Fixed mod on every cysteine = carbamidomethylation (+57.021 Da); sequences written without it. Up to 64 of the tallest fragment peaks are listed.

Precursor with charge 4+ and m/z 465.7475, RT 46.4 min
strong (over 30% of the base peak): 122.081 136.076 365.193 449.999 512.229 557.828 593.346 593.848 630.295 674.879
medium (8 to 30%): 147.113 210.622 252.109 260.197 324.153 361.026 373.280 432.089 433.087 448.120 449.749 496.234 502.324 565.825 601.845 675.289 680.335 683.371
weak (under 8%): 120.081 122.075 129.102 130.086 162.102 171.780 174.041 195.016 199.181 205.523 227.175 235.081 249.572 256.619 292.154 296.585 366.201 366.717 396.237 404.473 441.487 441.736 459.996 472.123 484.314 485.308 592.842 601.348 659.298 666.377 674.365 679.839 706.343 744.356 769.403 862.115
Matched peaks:
147.11 y1
260.20 y2
373.28 y3
502.32 y4
557.83 y9(2+)
593.35 y10(2+)
674.88 y11(2+)
252.11 b2
365.19 b3
512.23 b4
256.62 b4(2+)
675.29 b5
630.30 b10(2+)
744.36 b12(2+)
129.10 y1-H2O
130.09 y1-NH3
484.31 y4-H2O
235.08 b2-NH3
449.75 prec-CH4SO(4+)
199.18 internal IL-CO
227.18 internal IL
136.08 imm Y
450.00 prec-CH4SO(4+) 13C
593.85 y10(2+) 13C
ID: NHLM(+15.99)YAVREEVEILK (prob. 99%)
Elemental formula: C82H134N22O25S
Error: -0.1 ppm
Explained intensity: 67%
Bond coverage: 10 of 14
Protein match: TSC22 domain family protein 3 (TSC22D3, Q99576)
Location: 63-77
Protein's organism: Homo sapiens
Precursor neutral mass: 1858.961 Da
Order not shown by the fragments: N1-H2, V7-E10

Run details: The material is from Homo sapiens. Protease for the digest: trypsin. Method used for fragmentation: HCD.